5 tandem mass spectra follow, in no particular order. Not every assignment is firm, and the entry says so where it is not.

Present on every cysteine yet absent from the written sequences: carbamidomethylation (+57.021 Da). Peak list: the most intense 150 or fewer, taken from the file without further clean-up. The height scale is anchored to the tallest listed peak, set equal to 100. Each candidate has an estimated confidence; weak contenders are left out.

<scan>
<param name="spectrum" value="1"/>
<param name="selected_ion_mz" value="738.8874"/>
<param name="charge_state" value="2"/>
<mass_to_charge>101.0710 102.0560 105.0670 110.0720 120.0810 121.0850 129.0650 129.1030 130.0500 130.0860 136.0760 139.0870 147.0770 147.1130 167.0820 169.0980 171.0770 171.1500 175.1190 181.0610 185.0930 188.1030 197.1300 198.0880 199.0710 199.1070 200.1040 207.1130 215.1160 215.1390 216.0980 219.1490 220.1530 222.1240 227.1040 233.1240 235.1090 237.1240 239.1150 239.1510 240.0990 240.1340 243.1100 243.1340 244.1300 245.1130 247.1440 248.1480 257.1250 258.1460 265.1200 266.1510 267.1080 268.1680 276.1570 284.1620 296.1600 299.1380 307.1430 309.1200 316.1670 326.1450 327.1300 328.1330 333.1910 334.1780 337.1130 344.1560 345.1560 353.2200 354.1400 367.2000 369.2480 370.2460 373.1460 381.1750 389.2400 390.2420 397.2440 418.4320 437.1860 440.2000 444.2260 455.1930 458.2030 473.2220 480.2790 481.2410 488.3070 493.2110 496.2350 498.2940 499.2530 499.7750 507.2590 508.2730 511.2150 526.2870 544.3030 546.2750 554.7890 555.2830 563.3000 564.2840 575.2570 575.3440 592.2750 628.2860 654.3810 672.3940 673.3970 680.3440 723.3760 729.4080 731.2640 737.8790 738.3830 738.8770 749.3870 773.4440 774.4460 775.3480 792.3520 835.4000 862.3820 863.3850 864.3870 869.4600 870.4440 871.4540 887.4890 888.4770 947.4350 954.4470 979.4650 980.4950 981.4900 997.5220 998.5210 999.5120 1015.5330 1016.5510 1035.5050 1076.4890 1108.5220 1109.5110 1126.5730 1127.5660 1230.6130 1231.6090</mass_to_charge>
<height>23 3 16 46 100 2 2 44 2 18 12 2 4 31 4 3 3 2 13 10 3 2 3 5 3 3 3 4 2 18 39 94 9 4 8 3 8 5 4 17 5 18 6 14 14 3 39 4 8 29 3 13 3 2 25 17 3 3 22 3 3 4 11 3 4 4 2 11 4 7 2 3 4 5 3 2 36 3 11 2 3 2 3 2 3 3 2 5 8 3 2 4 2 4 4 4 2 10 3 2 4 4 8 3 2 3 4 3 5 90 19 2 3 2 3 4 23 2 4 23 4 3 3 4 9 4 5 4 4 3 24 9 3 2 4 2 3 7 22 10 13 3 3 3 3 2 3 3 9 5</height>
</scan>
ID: VFSQQNTPSVIEK - 99%
Mods: none; Elemental formula: C65H105N17O22; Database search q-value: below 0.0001
Ions assigned:
101.0710 → immonium Q
102.0560 → immonium E
120.0810 → immonium F
121.0850 → immonium F M+1
129.1030 → y1-H2O
130.0860 → y1-NH3
147.1130 → y1
167.0820 → internal PS-H2O
185.0930 → internal PS
188.1030 → internal SQ-CO
198.0880 → internal SQ-H2O
199.1070 → internal TP
207.1130 → internal FS-CO
215.1160 → internal QN-CO
215.1390 → internal IE-CO
216.0980 → internal SQ
219.1490 → a2
220.1530 → a2 M+1
235.1090 → internal FS
243.1100 → internal QN
243.1340 → internal IE
247.1440 → b2
248.1480 → b2 M+1
257.1250 → internal QQ
258.1460 → y2-H2O
266.1510 → internal PSV-H2O
276.1570 → y2
284.1620 → internal PSV
316.1670 → b3-H2O
326.1450 → internal SQQ-H2O
334.1780 → b3
344.1560 → internal SQQ
345.1560 → internal SQQ M+1
389.2400 → y3
390.2420 → y3 M+1
397.2440 → internal PSVI
444.2260 → b4-H2O
458.2030 → internal SQQN
488.3070 → y4
508.2730 → y9 2+
526.2870 → internal PSVIE
563.3000 → y10-H2O 2+
575.3440 → y5
654.3810 → y6-H2O
672.3940 → y6
673.3970 → y6 M+1
680.3440 → y12-H2O 2+
773.4440 → y7
774.4460 → y7 M+1
869.4600 → y8-H2O
870.4440 → y8-NH3
871.4540 → y8-NH3 M+1
887.4890 → y8
997.5220 → y9-H2O
998.5210 → y9-NH3
1015.5330 → y9
1126.5730 → y10-NH3
1230.6130 → y11
1231.6090 → y11 M+1

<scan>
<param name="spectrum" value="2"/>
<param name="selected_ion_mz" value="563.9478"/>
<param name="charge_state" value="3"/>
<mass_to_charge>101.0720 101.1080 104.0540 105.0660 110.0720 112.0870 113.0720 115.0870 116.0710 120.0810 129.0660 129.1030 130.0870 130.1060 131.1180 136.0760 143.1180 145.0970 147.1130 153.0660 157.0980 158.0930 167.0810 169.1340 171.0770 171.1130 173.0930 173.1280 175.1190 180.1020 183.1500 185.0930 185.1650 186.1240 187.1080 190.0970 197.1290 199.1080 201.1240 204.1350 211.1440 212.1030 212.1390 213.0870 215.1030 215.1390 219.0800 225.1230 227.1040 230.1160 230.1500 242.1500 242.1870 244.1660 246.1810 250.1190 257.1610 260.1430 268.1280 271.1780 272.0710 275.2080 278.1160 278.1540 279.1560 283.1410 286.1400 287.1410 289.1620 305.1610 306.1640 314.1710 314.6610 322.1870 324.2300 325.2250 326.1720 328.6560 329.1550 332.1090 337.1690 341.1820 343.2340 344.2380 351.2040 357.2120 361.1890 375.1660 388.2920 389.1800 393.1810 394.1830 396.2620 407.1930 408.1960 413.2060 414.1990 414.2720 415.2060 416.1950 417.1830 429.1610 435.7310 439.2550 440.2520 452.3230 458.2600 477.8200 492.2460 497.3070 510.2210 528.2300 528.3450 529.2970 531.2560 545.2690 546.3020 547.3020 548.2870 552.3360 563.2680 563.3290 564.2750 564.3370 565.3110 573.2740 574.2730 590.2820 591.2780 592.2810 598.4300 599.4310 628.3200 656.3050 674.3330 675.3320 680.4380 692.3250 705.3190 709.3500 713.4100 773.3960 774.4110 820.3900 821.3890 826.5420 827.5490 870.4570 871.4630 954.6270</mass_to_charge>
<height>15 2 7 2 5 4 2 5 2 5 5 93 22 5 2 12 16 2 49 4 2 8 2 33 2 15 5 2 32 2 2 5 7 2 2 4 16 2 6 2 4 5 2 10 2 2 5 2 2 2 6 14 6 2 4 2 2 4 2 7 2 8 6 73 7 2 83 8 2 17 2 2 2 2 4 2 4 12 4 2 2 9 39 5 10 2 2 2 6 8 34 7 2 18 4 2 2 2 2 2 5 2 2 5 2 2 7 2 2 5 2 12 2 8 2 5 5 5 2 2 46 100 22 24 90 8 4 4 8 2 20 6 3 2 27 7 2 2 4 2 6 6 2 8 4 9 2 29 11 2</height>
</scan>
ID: KYDPSTQPVTDDPVK - 99%
Mods: none; Elemental formula: C74H116N18O27; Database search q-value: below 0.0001
Ions assigned:
101.0720 → immonium Q
101.1080 → a1
129.1030 → y1-H2O
130.0870 → y1-NH3
130.1060 → y1-H2O M+1
136.0760 → immonium Y
147.1130 → y1
246.1810 → y2
268.1280 → internal PST-H2O
286.1400 → internal PST
287.1410 → internal PST M+1
325.2250 → y3-H2O
332.1090 → internal TDD
343.2340 → y3
344.2380 → y3 M+1
389.1800 → b3-H2O
407.1930 → b3
408.1960 → b3 M+1
413.2060 → internal PVTD
414.1990 → internal PSTQ
429.1610 → internal TDDP
435.7310 → y8 2+
440.2520 → y4-H2O
458.2600 → y4
528.2300 → internal PVTDD
591.2780 → b5
592.2810 → b5 M+1
674.3330 → y6
675.3320 → y6 M+1
692.3250 → b6
820.3900 → b7
821.3890 → b7 M+1
870.4570 → y8
871.4630 → y8 M+1

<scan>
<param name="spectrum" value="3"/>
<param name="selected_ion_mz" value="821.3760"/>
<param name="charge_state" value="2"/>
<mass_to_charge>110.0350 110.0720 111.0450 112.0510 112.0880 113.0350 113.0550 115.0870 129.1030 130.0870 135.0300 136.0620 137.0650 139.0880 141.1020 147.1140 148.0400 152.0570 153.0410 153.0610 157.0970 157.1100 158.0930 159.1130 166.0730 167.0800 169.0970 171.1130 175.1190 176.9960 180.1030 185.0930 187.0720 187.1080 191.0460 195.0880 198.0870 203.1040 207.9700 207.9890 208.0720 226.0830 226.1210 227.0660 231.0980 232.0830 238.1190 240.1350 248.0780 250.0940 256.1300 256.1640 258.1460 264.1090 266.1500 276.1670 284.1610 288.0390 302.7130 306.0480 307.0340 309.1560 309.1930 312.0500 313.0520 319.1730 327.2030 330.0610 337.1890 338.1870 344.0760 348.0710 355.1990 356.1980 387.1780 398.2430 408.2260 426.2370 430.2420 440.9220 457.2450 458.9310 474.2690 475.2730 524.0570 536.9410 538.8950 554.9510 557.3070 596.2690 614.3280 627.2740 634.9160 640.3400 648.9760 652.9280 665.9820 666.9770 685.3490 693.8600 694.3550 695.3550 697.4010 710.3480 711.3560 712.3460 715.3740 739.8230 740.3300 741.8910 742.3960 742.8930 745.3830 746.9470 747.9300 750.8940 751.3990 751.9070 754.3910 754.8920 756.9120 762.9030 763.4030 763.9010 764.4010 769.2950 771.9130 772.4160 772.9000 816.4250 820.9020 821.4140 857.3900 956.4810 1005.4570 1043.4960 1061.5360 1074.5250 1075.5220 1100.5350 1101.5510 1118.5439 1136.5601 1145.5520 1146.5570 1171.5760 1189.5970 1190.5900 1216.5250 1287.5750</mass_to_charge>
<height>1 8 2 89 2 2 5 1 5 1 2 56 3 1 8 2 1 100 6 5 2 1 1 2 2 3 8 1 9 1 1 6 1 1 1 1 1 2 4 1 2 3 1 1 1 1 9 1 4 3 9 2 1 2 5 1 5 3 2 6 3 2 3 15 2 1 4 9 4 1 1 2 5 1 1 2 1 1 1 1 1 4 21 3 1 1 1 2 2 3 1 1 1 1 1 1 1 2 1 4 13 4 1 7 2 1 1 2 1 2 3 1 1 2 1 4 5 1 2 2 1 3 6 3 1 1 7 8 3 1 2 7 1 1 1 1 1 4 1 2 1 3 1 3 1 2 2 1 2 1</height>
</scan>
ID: APSVAGSNTTTT[Phospho]PTTR - 75% or APSVAGSNTT[Phospho]TTPTTR - 5% or APSVAGS[Phospho]NTTTTPTTR - 5% or APSVAGSNTTT[Phospho]TPTTR - 5%
Positional isomers that this scan does not fully resolve.
Ions assigned (top candidate):
112.0880 → immonium R-NH3
141.1020 → a2
157.1100 → y1-H2O
158.0930 → y1-NH3
169.0970 → b2
175.1190 → y1
238.1190 → b3-H2O
256.1300 → b3
276.1670 → y2
327.2030 → a4
337.1890 → b4-H2O
355.1990 → b4
398.2430 → a5
408.2260 → b5-H2O
426.2370 → b5
457.2450 → y4-NH3
474.2690 → y4
475.2730 → y4 M+1
557.3070 → y5-H3PO4
1118.5439 → y11-H3PO4
1216.5250 → y11

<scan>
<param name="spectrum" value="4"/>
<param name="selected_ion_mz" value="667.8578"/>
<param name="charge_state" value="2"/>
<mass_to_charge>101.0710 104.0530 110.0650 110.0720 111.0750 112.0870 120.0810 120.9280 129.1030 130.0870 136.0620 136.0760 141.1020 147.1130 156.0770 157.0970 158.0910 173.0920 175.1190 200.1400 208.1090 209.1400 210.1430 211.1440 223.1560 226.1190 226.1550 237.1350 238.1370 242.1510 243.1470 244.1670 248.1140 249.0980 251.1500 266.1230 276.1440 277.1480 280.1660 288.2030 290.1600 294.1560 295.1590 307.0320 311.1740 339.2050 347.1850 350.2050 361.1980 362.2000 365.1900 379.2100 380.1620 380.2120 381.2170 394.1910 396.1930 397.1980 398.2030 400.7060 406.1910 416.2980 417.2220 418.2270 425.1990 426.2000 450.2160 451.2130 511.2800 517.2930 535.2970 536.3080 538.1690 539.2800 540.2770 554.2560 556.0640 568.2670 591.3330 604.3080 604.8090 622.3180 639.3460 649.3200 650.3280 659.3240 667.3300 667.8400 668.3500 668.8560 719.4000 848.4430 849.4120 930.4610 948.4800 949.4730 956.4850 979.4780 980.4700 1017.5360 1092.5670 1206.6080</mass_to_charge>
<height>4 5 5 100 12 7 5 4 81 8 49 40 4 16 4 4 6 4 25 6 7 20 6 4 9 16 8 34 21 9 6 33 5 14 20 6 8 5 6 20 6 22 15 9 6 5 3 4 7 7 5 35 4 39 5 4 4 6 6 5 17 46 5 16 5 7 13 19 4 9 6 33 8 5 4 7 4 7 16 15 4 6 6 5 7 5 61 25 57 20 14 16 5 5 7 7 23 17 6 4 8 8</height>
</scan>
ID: KNLMETSDIRK - 99%
Mods: none; Elemental formula: C55H99N17O19S; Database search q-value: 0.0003
Ions assigned:
104.0530 → immonium M
112.0870 → immonium R-NH3
129.1030 → y1-H2O
130.0870 → y1-NH3
147.1130 → y1
226.1190 → b2-NH3
243.1470 → b2
339.2050 → b3-NH3
394.1910 → b7-NH3 2+
416.2980 → y3
451.2130 → b8-H2O 2+
719.4000 → y6
848.4430 → y7
979.4780 → y8
1092.5670 → y9
1206.6080 → y10

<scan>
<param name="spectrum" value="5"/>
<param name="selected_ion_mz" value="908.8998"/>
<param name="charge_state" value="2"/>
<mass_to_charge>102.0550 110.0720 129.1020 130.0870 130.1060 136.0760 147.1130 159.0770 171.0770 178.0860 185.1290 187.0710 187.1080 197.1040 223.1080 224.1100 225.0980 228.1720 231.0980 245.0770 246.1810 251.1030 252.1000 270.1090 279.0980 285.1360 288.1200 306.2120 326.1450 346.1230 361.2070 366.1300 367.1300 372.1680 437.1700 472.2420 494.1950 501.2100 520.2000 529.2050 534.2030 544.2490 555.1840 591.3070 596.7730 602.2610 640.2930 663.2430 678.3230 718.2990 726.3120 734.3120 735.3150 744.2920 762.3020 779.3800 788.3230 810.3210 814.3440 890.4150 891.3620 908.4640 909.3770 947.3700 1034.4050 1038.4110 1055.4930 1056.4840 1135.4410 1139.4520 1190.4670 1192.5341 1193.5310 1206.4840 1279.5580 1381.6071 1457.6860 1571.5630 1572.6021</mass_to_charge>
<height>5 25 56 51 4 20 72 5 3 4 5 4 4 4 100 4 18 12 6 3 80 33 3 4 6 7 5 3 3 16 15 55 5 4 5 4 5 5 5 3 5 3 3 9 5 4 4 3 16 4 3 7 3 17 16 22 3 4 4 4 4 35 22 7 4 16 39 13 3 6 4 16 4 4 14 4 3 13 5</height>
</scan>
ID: SYDATSHFETSTEDVK - 99%
Mods: none; Elemental formula: C77H113N19O32; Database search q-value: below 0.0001
Ions assigned:
102.0550 → immonium E
110.0720 → immonium H
129.1020 → y1-H2O
130.0870 → y1-NH3
130.1060 → y1-H2O M+1
136.0760 → immonium Y
147.1130 → y1
159.0770 → internal DA-CO
187.0710 → internal DA
197.1040 → internal SH-CO
223.1080 → a2
224.1100 → a2 M+1
225.0980 → internal SH
228.1720 → y2-H2O
231.0980 → internal ET
245.0770 → internal ED
246.1810 → y2
251.1030 → b2
270.1090 → internal DAT-H2O
279.0980 → internal YD
285.1360 → internal HF
288.1200 → internal DAT
326.1450 → internal TSH
346.1230 → internal TED
361.2070 → y3
366.1300 → b3
367.1300 → b3 M+1
372.1680 → internal SHF
437.1700 → b4
472.2420 → y4-H2O
501.2100 → internal SHFE
520.2000 → b5-H2O
591.3070 → y5
596.7730 → y10 2+
640.2930 → y11 2+
678.3230 → y6
734.3120 → a7
735.3150 → a7 M+1
744.2920 → b7-H2O
762.3020 → b7
779.3800 → y7
890.4150 → y8-H2O
891.3620 → b8-H2O
1038.4110 → b9
1055.4930 → y9
1139.4520 → b10
1192.5341 → y10
1193.5310 → y10 M+1
1279.5580 → y11

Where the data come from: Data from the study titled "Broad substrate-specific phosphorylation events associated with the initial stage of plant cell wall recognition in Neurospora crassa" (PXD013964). The sample was prepared from Neurospora crassa. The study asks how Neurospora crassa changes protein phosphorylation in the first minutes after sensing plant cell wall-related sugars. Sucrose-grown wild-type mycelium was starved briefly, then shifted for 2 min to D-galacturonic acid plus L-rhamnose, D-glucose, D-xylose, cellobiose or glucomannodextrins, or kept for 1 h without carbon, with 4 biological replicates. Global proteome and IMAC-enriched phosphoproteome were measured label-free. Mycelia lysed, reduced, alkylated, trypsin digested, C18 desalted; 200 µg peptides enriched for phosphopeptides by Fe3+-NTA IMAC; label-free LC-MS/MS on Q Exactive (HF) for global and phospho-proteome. Peptides were generated by digestion with trypsin.